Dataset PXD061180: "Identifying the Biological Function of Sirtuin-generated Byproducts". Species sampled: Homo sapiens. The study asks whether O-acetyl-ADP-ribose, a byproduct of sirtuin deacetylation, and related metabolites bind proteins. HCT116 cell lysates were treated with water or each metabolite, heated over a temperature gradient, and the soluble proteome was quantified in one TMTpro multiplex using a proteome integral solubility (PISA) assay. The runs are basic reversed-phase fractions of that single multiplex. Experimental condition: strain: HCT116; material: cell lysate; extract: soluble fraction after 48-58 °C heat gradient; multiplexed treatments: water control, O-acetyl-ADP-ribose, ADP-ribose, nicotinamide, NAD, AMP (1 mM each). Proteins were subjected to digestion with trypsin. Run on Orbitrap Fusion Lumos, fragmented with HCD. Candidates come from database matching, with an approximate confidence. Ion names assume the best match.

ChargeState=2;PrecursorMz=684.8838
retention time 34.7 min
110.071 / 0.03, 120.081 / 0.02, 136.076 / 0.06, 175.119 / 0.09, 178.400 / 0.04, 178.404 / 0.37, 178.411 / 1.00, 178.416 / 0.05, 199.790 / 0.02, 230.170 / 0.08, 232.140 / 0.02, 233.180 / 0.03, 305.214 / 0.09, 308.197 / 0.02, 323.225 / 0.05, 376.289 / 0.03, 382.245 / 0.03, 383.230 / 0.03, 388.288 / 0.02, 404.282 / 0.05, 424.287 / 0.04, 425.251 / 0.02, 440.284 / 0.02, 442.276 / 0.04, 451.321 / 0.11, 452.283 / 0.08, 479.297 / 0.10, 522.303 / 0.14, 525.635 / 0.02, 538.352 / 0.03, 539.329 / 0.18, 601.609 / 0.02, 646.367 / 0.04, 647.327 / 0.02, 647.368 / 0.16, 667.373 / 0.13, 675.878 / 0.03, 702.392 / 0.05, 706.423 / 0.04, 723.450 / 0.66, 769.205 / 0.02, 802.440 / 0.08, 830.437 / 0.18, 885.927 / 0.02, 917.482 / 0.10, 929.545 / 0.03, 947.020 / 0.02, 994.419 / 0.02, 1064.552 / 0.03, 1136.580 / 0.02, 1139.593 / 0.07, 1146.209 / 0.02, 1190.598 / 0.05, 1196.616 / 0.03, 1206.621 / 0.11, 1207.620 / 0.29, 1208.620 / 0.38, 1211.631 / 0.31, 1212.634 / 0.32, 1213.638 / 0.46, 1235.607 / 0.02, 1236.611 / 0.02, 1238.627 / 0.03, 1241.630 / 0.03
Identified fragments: y1 +R = 175.12, y2 +G = 232.14, y4 +PL = 442.28, y5 +P = 539.33, y6 +Y = 702.39, y8 +SQ = 917.48, b1 +[TMTpro]-F = 452.28, b3 +SQ = 667.37, b4 +Y = 830.44, y4-17 = 425.25, y5-17 = 522.30, a1 = 424.29, a4 = 802.44, precursor-18^2+ = 675.88, imm(F) = 120.08, imm(Y) = 136.08, intact tag = 305.21
Peptide call: [TMTpro]-FSQYPPLGR
Probability correct: 99%
Mods: a TMTpro tag on the N-terminus
Elemental formula: C58[13C]7H98N14[15N]2O16
Mass error: +0.6 ppm
Backbone bonds with an ion: 6 of 8
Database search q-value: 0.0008
From protein: Elongation factor 1-alpha 2 (EEF1A2, Q05639)
Residues: 415-423
Precursor neutral mass: 1367.753 Da
Termini: one end was not made by the enzyme
Residues whose order the peaks leave open: S2-Q3, P6-L7